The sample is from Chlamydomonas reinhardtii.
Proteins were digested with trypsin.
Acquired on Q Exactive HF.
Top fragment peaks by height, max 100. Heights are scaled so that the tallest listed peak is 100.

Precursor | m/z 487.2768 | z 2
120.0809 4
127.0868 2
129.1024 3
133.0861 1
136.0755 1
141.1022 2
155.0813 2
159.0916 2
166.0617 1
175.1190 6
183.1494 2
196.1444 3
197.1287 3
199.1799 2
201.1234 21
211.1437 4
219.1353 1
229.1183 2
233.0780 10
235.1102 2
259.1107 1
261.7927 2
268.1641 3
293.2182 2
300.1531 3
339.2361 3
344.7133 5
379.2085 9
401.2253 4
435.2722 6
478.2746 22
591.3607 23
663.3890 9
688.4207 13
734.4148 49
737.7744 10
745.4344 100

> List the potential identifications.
{"DIGPLVFGR": 0.99}

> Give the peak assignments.
imm F 120.0809, internal GP-CO 127.0868, internal GP 155.0813, y1 175.1190, internal PL-CO 183.1494, a2 201.1234, internal PL 211.1437, b2 229.1183, internal IGP 268.1641, y6²⁺ 344.7133, y3 379.2085, y4 478.2746, y5 591.3607, y6 688.4207, y7 745.4344

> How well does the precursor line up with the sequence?
Theoretical m/z = 487.2769, thus error = -0.2 ppm.

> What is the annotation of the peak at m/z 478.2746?
Ion: y4. m/z: 478.2746. Corresponds to the last 4 residues (VFGR), charge 1+.

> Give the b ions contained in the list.
b2.

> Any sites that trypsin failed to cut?
There are none.